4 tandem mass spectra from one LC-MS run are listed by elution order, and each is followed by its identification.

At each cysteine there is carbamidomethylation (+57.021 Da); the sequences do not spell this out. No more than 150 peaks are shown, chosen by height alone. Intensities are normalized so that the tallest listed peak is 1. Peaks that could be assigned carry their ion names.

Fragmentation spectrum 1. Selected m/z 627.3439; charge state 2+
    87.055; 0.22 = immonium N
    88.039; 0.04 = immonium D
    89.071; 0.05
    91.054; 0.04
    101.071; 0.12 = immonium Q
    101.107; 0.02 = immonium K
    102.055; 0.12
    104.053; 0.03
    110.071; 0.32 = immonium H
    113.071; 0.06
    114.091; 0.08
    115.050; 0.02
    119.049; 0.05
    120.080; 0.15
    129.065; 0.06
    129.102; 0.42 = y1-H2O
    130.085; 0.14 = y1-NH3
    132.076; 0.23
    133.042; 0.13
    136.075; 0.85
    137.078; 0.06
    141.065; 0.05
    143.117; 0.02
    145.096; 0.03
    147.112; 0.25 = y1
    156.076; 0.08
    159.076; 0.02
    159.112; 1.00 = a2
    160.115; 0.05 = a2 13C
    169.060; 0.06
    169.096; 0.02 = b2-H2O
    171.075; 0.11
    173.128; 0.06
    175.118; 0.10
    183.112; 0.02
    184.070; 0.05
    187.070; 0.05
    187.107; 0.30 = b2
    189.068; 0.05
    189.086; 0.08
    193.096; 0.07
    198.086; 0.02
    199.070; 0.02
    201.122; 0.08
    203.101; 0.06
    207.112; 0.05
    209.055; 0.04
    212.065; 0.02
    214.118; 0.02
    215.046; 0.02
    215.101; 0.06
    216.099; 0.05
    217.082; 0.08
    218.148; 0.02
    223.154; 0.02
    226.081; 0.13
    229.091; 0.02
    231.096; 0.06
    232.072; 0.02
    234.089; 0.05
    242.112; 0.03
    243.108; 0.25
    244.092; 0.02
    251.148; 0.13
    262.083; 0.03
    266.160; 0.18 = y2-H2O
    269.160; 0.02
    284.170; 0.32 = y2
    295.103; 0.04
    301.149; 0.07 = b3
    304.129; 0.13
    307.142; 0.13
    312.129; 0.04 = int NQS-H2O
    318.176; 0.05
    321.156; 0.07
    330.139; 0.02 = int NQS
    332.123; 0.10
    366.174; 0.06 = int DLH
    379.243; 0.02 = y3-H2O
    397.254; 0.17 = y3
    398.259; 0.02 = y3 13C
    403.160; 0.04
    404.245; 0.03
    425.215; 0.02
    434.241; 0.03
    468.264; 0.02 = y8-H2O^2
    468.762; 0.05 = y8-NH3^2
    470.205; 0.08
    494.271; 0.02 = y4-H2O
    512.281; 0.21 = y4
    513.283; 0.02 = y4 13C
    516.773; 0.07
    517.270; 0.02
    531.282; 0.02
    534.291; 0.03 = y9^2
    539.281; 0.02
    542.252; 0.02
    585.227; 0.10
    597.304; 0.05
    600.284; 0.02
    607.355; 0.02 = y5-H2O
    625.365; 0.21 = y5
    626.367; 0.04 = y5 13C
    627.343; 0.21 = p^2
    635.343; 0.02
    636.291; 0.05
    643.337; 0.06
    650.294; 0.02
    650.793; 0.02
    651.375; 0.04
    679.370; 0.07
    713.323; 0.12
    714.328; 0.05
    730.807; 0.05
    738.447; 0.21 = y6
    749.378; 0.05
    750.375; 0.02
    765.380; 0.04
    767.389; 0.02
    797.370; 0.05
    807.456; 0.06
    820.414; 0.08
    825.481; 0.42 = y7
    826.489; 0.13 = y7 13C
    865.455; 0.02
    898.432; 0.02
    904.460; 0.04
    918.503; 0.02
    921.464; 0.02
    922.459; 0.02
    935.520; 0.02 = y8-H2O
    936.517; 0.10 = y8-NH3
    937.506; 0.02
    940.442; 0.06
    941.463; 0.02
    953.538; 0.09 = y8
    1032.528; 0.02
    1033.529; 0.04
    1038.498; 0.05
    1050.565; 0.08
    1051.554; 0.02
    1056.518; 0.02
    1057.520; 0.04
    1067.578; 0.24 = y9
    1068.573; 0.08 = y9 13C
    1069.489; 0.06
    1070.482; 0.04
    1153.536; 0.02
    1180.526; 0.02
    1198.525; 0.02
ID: SVNQSLLDLHK
Assignment confidence: very high
Bond coverage: 9 of 10 | Observed mass: 1252.673 Da | Residues the ladder does not order: S1-V2

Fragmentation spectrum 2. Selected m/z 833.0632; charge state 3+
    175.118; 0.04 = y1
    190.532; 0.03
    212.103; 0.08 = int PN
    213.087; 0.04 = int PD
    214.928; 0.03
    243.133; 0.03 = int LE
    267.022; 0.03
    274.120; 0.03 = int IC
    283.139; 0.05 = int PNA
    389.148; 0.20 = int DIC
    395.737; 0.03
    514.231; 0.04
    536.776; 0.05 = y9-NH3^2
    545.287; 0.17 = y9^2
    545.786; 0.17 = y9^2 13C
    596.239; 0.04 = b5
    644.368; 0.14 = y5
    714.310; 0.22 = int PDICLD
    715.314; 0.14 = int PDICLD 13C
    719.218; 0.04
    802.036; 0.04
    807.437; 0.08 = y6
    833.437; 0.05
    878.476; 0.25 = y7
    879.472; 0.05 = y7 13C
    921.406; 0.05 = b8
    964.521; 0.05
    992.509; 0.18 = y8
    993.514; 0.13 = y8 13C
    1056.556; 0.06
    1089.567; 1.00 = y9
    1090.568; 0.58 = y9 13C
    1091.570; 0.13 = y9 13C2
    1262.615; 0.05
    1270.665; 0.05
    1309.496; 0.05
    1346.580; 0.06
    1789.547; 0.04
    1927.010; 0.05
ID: VFDSM[Oxidation]PDICLDVPNAYNLLER
Assignment confidence: high
Bond coverage: 8 of 20 | Observed mass: 2496.168 Da | Residues the ladder does not order: V1-M5, P6-I8, C9-V12, N17-E20

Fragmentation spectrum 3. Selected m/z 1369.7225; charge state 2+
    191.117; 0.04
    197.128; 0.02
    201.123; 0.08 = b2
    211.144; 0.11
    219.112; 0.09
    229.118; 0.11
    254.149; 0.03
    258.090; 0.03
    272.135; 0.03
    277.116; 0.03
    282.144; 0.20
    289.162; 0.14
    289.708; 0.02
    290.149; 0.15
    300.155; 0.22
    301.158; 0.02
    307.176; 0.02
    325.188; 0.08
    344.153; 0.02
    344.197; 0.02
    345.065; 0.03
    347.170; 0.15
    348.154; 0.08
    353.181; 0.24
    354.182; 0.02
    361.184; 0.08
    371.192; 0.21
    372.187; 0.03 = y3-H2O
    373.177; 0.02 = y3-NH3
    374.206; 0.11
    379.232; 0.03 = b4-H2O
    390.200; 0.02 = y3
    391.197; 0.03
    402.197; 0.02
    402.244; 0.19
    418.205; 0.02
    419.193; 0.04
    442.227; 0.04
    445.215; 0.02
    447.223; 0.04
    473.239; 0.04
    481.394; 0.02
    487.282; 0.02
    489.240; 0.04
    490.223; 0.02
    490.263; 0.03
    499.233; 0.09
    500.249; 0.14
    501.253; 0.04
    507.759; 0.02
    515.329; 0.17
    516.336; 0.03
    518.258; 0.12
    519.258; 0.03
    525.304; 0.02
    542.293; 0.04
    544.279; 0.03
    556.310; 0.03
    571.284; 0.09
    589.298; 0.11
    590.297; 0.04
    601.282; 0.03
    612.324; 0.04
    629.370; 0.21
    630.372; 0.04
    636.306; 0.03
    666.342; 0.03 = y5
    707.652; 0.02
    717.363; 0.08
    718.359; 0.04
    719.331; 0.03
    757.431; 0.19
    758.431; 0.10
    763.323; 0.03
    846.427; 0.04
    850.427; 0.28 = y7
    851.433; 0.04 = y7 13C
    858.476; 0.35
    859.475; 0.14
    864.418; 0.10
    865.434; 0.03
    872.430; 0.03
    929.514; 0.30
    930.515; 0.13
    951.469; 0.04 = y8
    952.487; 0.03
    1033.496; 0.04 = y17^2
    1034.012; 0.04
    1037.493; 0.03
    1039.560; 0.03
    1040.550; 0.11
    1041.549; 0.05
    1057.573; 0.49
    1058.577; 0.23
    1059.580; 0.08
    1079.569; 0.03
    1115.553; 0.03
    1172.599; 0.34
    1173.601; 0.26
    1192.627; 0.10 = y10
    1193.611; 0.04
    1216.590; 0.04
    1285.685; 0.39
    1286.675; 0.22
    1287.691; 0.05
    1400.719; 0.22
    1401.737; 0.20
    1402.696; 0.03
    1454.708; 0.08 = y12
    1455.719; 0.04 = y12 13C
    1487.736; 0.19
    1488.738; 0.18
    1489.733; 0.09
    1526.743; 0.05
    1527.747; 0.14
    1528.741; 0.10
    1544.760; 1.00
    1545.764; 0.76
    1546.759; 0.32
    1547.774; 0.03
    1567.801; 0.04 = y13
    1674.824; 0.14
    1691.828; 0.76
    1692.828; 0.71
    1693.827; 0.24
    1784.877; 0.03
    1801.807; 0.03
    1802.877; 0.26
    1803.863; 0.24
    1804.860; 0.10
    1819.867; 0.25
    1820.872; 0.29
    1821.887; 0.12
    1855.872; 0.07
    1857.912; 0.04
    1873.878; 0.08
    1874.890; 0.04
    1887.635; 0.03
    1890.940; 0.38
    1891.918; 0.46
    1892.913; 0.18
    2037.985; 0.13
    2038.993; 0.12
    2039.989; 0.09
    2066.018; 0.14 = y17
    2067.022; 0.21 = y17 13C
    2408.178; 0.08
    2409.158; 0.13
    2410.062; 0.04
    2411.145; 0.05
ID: ISVPIYPCLQLFDLQTPSYIENK
Assignment confidence: high
Bond coverage: 9 of 22 | Source protein: Alpha/beta hydrolase fold-3 domain-containing protein (MEDL_12315, A0A8S3QRD0) | Location: 249-271 | Taxon: Mytilus edulis | Observed mass: 2737.430 Da | Residues the ladder does not order: I1-S2, V3-Y6, P7-Q10, F12-D13, L14-Q15, P17-S18, Y19-I20, E21-K23

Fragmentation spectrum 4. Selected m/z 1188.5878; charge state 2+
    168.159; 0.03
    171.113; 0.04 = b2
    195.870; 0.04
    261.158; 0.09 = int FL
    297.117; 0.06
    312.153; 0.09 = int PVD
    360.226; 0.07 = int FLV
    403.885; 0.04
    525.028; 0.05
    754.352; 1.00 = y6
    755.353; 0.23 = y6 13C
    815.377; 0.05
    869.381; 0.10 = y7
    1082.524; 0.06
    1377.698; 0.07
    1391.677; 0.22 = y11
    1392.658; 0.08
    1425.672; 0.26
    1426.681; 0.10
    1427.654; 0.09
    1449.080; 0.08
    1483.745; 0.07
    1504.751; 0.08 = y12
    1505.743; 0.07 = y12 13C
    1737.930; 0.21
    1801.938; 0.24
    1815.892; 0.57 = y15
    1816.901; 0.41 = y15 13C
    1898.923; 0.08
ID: VAENFPVDIYFLVDPSYTMR
Assignment confidence: high
Bond coverage: 6 of 19 | Observed mass: 2375.161 Da | Residues the ladder does not order: V1-A2, E3-F5, P6-D8, Y10-V13, P15-R20

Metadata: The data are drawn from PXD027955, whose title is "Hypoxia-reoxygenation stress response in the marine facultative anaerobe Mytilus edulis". Biological source: Mytilus edulis. Sample details: material: digestive gland mitochondria; extract: phosphoprotein enrichment; treatment: hypoxia-reoxygenation (10 min anoxia, 15 min reoxygenation). The digest was prepared with trypsin. Acquisition instrument: Q Exactive.